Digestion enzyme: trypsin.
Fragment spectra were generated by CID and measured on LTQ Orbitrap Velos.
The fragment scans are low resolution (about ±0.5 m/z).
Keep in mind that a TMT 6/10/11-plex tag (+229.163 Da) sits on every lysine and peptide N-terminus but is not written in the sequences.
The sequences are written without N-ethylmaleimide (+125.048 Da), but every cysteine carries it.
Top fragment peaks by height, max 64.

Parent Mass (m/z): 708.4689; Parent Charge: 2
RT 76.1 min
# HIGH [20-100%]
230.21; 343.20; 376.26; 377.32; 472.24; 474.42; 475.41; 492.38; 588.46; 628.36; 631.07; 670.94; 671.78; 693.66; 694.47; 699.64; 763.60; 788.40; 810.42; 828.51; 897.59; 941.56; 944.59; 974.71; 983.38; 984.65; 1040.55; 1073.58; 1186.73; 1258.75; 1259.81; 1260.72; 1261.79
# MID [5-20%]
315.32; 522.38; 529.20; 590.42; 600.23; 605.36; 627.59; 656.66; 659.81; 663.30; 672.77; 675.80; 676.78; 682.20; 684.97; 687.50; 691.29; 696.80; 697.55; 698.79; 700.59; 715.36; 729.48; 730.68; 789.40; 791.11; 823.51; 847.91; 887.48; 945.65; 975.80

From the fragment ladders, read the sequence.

Precursor m/z 708.4689 at 2+ works out to 1414.923 Da neutral mass.

Take water plus a proton (19.018) as the start and read the y series from the C-terminus:
y1 376.26: +357.24 = K(+229.16)
y2 475.41: +99.15 = V
y3 588.46: +113.05 = L/I
y5 788.40: +199.94 = tentatively A + E, or L/I + S, or T + V, order unknown
y6 887.48: +99.08 = V
y7 944.59: +57.11 = G
y8 1073.58: +128.99 = E
MH+ - last y ion: 342.35 = L/I with the terminal +229.16

For the b series, read from the N-terminus and start from a proton (1.007):
b1 343.20: +342.19 = L/I with the terminal +229.16
b2 472.24: +129.04 = E
b3 529.20: +56.96 = G
b4 628.36: +99.16 = V
b5 715.36: +87.00 = S
b6 828.51: +113.15 = L/I
b7 941.56: +113.05 = L/I
b8 1040.55: +98.99 = V
What remains between the final b ion and the whole peptide (MH+, less water)? 357.37 = K(+229.16)

The peptide IEGVSLLVK is the match, with a theoretical mass of 1414.916 Da. Telling L from I takes more than these masses.

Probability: 99%
Ion assignments: 315.32 (a1) | 343.20 (b1) | 376.26 (y1) | 472.24 (b2) | 475.41 (y2) | 529.20 (b3) | 588.46 (y3) | 628.36 (b4) | 699.64 (precursor-H2O^2+) | 715.36 (b5) | 788.40 (y5) | 789.40 (y5 isotope) | 810.42 (b6-H2O) | 828.51 (b6) | 887.48 (y6) | 941.56 (b7) | 944.59 (y7) | 945.65 (y7 isotope) | 1040.55 (b8) | 1073.58 (y8)